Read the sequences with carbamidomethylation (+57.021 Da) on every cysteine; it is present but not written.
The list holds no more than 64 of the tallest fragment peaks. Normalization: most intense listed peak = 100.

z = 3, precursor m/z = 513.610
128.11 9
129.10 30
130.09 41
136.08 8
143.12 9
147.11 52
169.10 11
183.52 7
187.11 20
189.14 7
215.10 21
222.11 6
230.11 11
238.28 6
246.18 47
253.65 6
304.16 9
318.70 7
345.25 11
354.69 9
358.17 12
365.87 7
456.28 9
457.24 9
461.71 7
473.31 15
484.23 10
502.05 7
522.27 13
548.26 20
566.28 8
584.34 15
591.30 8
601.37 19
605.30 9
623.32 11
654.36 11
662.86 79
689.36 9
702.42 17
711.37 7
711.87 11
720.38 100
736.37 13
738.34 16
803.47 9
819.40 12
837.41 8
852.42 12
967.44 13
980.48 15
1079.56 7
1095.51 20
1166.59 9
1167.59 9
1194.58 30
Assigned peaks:
ion	m/z
y1	147.11
y2	246.18
y3	345.25
y4	473.31
y5	601.37
y6	702.42
y7	803.47
y11^2	662.86
y12^2	720.38
b2	215.10
b6	736.37
b7	837.41
b10	1194.58
y1-H2O	129.10
y1-NH3	130.09
y4-NH3	456.28
y5-NH3	584.34
y12-H2O^2	711.37
y12-NH3^2	711.87
b7-H2O	819.40
a2	187.11
a10	1166.59
int TQ	230.11
int TQQ	358.17
int TQQV	457.24
int TRYT	522.27
imm. Y	136.08
a10 isotope	1167.59
Best hit: VDTRYTTTQQVVK
Probability: 0.99
Mods: none; Molecular formula: C66H111N19O23; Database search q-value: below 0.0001; Measured neutral mass: 1537.808 Da; Residues whose order the peaks leave open: T3-T6

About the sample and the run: The proteins were cleaved with trypsin. MS/MS on Orbitrap Exploris 480, fragmentation by HCD.